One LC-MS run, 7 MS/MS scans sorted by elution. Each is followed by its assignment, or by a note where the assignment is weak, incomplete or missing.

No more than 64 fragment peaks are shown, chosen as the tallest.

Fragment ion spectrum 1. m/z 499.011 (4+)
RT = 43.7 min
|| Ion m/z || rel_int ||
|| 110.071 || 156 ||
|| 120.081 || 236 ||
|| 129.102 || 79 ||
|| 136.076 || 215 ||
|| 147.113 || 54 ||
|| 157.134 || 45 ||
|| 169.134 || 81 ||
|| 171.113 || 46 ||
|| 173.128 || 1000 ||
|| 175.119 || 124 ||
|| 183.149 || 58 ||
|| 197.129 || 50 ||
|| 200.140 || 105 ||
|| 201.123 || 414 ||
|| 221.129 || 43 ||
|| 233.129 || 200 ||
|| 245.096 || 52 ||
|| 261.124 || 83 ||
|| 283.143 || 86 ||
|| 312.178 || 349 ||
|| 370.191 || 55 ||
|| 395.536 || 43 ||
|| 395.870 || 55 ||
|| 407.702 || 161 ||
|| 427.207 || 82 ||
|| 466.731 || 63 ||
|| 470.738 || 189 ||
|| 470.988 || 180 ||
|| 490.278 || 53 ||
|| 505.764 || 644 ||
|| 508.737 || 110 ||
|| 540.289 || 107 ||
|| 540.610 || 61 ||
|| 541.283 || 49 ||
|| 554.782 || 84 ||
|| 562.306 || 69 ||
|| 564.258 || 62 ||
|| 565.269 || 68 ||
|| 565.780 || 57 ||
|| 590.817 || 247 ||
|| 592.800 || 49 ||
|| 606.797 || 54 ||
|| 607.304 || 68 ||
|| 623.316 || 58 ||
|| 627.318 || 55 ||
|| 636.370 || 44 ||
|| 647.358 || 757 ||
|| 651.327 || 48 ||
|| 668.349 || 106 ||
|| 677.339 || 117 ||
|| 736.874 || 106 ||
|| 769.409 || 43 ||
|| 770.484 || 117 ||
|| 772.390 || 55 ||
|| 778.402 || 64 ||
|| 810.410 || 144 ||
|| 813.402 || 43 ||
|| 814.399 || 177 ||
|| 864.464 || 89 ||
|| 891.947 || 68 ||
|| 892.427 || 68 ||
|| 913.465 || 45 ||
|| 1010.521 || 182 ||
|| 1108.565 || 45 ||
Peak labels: 175.119 = y1 +R, 312.178 = y2 +H, 427.207 = y3 +N[Deamidated], 540.289 = y4 +L, 668.349 = y5 +Q, 864.464 = y7 +PV, 1108.565 = y9 +PM[Oxidation], 554.782 = y9^2+, 370.191 = y9^3+, 623.316 = y10^2+ +H, 736.874 = y12^2+ +NI, 810.410 = y13^2+ +F, 540.610 = y13^3+, 891.947 = y14^2+ +Y, 627.318 = y15^3+ +P, 470.738 = y15^4+, 651.327 = y5-NH3, 183.149 = a2, 110.071 = immonium H, 120.081 = immonium F, 136.076 = immonium Y, 470.988 = y15^4+ M+1
Leading candidate: IPYFNIHPM[Oxidation]PVQLN[Deamidated]HR (0.95)

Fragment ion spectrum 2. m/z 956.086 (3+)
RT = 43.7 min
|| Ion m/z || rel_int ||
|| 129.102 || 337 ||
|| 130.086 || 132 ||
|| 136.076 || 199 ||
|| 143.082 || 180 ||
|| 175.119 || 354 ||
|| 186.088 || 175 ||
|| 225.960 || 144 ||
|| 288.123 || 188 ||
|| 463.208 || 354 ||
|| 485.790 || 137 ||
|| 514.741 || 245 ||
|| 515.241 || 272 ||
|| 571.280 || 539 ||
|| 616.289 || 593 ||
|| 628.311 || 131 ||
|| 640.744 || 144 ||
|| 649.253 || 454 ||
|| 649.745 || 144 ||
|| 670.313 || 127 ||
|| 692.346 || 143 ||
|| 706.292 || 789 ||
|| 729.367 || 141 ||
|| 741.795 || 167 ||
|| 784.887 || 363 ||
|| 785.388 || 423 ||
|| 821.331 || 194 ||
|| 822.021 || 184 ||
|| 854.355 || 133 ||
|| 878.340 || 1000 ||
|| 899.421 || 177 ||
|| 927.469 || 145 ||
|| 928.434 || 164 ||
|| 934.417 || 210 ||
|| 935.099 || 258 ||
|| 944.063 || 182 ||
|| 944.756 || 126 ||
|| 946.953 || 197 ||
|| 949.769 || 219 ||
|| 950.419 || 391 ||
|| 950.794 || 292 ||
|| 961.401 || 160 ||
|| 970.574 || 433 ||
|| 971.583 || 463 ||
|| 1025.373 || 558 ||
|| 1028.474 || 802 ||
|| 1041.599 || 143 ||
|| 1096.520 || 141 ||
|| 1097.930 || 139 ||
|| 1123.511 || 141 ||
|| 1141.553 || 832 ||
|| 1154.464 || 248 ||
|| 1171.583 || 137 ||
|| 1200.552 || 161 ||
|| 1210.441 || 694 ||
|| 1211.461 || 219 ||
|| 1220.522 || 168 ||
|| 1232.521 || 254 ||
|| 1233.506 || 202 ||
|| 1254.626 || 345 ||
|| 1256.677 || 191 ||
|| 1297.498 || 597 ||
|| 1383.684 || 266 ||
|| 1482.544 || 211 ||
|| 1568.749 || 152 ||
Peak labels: 175.119 = y1 +R, 463.208 = y3 +C[Carbamidomethyl]Q, 706.292 = y6 +GGE, 821.331 = y7 +N[Deamidated], 878.340 = y8 +G, 1025.373 = y9 +M[Oxidation], 1210.441 = y11 +GQ, 1297.498 = y12 +S, 649.253 = y12^2+, 1482.544 = y14 +NA, 741.795 = y14^2+, 143.082 = b2 +AA, 616.289 = b6, 899.421 = b8 +PW, 1028.474 = b9 +E, 514.741 = b9^2+, 1141.553 = b10 +I, 571.280 = b10^2+, 1254.626 = b11 +L, 1383.684 = b12 +E, 692.346 = b12^2+, 1568.749 = b14 +NA, 784.887 = b14^2+, 640.744 = y12-NH3^2+, 854.355 = y16-NH3^2+, 934.417 = parent-CH4SO^3+, 186.088 = internal NA, 515.241 = b9^2+ M+1, 785.388 = b14^2+ M+1
Leading candidate: AASEKEPWEILENASGQM[Oxidation]GN[Deamidated]GGEC[Carbamidomethyl]QR selected as M+1 (0.90)

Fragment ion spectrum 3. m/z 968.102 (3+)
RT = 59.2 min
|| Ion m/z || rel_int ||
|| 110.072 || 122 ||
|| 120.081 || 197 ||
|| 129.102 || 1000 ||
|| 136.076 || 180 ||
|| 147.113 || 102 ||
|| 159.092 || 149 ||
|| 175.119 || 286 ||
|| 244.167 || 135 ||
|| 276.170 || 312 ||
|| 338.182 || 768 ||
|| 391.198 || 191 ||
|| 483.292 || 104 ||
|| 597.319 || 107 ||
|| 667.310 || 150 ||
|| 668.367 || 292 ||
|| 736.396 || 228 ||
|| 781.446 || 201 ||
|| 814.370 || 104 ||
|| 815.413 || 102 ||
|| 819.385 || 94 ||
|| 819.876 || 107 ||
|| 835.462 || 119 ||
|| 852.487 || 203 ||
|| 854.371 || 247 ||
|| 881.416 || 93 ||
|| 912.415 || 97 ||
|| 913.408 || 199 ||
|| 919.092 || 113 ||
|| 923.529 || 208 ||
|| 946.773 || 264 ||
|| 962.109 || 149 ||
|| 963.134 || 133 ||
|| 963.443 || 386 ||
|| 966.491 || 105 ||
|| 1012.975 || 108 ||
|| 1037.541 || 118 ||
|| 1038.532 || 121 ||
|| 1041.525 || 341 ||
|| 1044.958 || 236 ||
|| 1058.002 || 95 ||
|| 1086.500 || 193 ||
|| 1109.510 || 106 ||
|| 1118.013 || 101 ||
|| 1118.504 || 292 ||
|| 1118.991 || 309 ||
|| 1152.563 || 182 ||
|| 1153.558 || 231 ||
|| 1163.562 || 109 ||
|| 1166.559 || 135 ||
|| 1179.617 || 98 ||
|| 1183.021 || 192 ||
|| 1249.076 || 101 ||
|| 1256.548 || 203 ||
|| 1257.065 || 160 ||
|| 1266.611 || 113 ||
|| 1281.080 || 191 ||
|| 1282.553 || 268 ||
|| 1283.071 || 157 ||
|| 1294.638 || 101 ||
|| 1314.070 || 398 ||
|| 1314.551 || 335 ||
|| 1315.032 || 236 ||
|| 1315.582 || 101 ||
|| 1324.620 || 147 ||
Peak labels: 175.119 = y1 +R, 338.182 = y2 +Y, 736.396 = y6, 835.462 = y7 +V, 966.491 = y8 +M, 1037.541 = y9 +A, 1152.563 = y10 +D, 819.385 = y14^2+, 912.415 = y16^2+ +GE, 1118.013 = y19^2+ +FYT, 276.170 = b2 +FK, 391.198 = b3 +D, 667.310 = b5 +FE, 814.370 = b6 +F, 1282.553 = b22^2+, 1118.504 = b9-NH3, 962.109 = parent-NH3^3+, 110.072 = immonium H, 120.081 = immonium F, 136.076 = immonium Y, 1153.558 = y10 M+1
Leading candidate: FKDFEFYTGESM[Oxidation]NHDAMVGLLDYR selected as M+1 (0.60); else FKDFEFYTGESM[Oxidation]N[Deamidated]HDAMVGLLDYR (0.40)

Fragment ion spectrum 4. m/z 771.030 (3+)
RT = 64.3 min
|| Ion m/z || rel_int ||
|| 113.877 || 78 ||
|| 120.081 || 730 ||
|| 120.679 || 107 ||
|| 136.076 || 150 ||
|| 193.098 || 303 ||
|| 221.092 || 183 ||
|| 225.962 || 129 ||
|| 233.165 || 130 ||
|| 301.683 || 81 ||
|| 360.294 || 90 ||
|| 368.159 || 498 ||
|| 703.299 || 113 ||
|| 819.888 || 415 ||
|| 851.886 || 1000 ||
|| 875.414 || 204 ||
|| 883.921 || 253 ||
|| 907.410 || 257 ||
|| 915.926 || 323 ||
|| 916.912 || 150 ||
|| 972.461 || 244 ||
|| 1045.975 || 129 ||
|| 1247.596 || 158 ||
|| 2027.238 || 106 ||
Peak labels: 703.299 = y12^2+, 851.886 = y15^2+ +PTV, 915.926 = y16^2+ +Q, 972.461 = y17^2+ +I, 1045.975 = y18^2+ +F, 221.092 = b2 +GY, 368.159 = b3 +F, 819.888 = y15-CH4SO^2+, 883.921 = y16-CH4SO^2+, 907.410 = y16-NH3^2+, 193.098 = a2, 120.081 = immonium F, 136.076 = immonium Y
Leading candidate: GYFIQPTVFGDVQDDM[Oxidation]TIAR + a sodium ion in place of a proton (+21.982 Da) (site open) (0.40); else none of these (0.60)

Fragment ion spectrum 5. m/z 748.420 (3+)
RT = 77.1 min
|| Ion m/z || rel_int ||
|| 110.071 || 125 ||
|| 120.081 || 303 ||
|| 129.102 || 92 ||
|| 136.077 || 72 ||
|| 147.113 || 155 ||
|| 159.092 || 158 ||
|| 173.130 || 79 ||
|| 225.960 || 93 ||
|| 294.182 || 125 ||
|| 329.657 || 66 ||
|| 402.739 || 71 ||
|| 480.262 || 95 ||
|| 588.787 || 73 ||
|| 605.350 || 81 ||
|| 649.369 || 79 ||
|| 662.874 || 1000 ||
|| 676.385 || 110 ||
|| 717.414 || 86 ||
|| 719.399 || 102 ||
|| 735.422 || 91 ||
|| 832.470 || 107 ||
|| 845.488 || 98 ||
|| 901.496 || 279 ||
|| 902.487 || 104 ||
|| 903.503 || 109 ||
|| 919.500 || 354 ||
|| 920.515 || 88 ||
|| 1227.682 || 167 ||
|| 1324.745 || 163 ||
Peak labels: 147.113 = y1 +K, 294.182 = y2 +F, 480.262 = y3 +W, 676.385 = y5 +PV, 903.503 = y7 +LN, 1227.682 = y10 +PLN, 1324.745 = y11 +P, 662.874 = y11^2+, 832.470 = b7, 919.500 = b8 +S, 129.102 = y1-H2O, 901.496 = b8-H2O, 649.369 = internal PPLNLN, 110.071 = immonium H, 120.081 = immonium F, 159.092 = immonium W
Leading candidate: SPH[Carbamidomethyl]ILNLSPPLNLNPVWFK (0.45); else [Carbamidomethyl]-SPHILNLSPPLNLNPVWFK (0.15); else none of these (0.40)

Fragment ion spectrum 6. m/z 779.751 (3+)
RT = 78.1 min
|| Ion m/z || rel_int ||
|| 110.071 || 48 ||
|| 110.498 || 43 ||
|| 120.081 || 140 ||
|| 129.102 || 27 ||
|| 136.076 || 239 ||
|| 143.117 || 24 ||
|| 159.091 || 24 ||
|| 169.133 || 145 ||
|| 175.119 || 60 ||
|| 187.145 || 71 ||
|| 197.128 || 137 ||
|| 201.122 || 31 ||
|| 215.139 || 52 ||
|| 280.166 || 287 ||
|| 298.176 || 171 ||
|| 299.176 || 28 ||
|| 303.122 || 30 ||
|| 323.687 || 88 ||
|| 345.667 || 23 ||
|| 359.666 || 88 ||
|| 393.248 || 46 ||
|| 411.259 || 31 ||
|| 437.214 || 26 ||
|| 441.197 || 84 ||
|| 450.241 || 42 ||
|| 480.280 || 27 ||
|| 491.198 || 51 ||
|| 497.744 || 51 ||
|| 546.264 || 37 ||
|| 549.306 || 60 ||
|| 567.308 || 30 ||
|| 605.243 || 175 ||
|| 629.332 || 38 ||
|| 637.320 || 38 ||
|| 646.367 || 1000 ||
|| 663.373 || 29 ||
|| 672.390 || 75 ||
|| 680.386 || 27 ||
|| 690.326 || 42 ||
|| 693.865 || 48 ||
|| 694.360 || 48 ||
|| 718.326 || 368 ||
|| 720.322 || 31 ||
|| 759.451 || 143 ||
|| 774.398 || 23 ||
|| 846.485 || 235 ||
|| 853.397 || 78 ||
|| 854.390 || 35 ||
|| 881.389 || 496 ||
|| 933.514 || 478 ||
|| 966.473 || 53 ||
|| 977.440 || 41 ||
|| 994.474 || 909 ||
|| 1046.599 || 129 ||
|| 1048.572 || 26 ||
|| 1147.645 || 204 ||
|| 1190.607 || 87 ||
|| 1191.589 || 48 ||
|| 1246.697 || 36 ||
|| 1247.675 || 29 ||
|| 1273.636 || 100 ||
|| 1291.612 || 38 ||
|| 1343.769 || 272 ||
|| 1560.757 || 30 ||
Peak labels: 175.119 = y1 +R, 450.241 = y3 +FQ, 646.367 = y5 +PV, 323.687 = y5^2+, 759.451 = y6 +I, 846.485 = y7 +S, 933.514 = y8 +S, 1046.599 = y9 +I, 1147.645 = y10 +T, 1343.769 = y12 +PV, 672.390 = y12^2+, 491.198 = b5, 605.243 = b6 +N, 303.122 = b6^2+, 718.326 = b7 +L, 359.666 = b7^2+, 881.389 = b8 +Y, 441.197 = b8^2+, 994.474 = b9 +I, 497.744 = b9^2+, 546.264 = b10^2+ +P, 977.440 = b9-NH3, 1273.636 = b12-H2O, 637.320 = b12-H2O^2+, 693.865 = b13-H2O^2+, 694.360 = b13-NH3^2+, 853.397 = a8, 966.473 = a9, 169.133 = internal PV-CO, 187.145 = internal TI-CO, 197.128 = internal PV, 201.122 = internal VT, 215.139 = internal TI, 280.166 = internal PVT-H2O, 298.176 = internal PVT, 411.259 = internal IPVT, 110.071 = immonium H, 120.081 = immonium F, 136.076 = immonium Y
Leading candidate: HN[Ammonia-loss]GAQNLYIPVTISSIPVFQR (0.45); else HNGAQ[Ammonia-loss]NLYIPVTISSIPVFQR (0.20); else HNGAQN[Ammonia-loss]LYIPVTISSIPVFQR (0.05); else none of these (0.30)

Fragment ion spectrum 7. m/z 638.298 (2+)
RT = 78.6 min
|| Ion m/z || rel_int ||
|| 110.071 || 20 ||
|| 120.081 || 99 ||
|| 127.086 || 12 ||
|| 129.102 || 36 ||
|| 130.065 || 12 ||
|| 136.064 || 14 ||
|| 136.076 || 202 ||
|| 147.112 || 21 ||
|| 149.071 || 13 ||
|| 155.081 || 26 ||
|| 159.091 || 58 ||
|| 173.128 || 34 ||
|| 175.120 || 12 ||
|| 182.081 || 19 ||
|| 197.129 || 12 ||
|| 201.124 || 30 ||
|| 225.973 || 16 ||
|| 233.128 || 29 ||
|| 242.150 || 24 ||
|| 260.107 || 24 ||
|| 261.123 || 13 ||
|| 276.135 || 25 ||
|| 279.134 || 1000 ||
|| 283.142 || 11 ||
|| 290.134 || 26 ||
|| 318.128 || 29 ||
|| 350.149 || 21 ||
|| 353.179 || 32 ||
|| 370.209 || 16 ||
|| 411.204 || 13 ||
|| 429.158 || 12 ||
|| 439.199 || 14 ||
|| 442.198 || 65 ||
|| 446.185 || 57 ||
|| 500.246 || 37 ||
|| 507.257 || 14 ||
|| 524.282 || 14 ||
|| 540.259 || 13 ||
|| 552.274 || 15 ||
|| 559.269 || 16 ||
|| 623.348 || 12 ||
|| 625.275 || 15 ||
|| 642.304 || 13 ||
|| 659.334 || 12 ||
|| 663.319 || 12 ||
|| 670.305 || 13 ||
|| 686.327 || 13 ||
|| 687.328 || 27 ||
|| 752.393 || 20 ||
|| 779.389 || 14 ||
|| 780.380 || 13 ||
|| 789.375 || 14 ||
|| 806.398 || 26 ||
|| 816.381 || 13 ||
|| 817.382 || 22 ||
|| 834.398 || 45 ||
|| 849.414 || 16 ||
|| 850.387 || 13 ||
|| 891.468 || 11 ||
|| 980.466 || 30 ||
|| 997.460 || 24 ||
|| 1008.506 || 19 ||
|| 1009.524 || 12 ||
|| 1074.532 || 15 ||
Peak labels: 182.081 = y1 +Y, 279.134 = y2 +P, 442.198 = y3 +Y, 318.128 = b2 +WM, 446.185 = b3 +Q, 559.269 = b4 +L, 687.328 = b6 +GA, 834.398 = b7 +F, 997.460 = b8 +Y, 261.123 = y2-H2O, 429.158 = b3-NH3, 670.305 = b6-NH3, 816.381 = b7-H2O, 290.134 = a2, 659.334 = a6, 806.398 = a7, 242.150 = internal QL, 260.107 = internal MQ, 276.135 = internal GAF, 370.209 = internal QLGA, 439.199 = internal GAFY, 120.081 = immonium F, 136.076 = immonium Y, 159.091 = immonium W
Leading candidate: WMQLGAFYPY (0.99)

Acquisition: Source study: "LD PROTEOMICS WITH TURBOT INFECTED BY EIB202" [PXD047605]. Sample from Scophthalmus maximus. Turbot were injected intraperitoneally with PBS, live Edwardsiella piscicida EIB202, or inactivated EIB202 to test how immune stimulation changes the liver lipid droplet proteome. Liver lipid droplets were isolated 48 hours after injection and analysed by label-free quantitative proteomics. The sample: material: liver lipid droplets; time: 48 hours post-injection; treatment: PBS injection (control). The digesting enzyme was trypsin. Instrument: Q Exactive HF; fragmentation: HCD.